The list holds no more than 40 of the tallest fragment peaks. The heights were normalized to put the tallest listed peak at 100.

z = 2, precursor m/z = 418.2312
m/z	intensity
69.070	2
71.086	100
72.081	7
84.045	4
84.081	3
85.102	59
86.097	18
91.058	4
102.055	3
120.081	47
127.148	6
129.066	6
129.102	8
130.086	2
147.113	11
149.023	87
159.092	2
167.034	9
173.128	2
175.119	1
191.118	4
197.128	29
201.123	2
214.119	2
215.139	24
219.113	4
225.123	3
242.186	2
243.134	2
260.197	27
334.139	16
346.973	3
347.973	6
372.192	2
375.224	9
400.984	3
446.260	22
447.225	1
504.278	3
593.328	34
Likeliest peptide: EIFADLK
Estimated probability: 99%
Modifications: none | Elemental formula: C39H62N8O12 | Precursor error: -1.0 ppm | Matched intensity: 41% | Cleavages seen: 5 of 6 | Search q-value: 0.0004 | Residues whose order the peaks leave open: E1-I2
Interpreted peaks: 84.05 imm(E-H2O) | 84.08 imm(K-NH3) | 86.10 imm(L/I) | 102.06 a1 | 120.08 imm(F) | 129.10 y1-H2O | 130.09 y1-NH3 | 147.11 y1 | 215.14 a2 | 225.12 b2-H2O | 242.19 y2-H2O | 243.13 b2 | 260.20 y2 | 334.14 int FAD | 372.19 b3-H2O | 375.22 y3 | 446.26 y4 | 447.23 int IFAD | 593.33 y5

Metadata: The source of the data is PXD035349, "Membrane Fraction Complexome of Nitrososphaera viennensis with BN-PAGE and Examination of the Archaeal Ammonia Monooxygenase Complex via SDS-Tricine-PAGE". The specimen is from Nitrososphaera viennensis EN76. The sample: strain: EN76; material: membrane fraction; medium: freshwater medium with ammonium chloride and pyruvate; setting: continuous bioreactor culture; extract: n-dodecyl-beta-D-maltoside solubilised membrane proteins, gel bands. Protein cleavage by trypsin. The instrument in this experiment was Q Exactive HF. Fragment peaks have been charge-reduced to 1+ wherever their charge could be determined.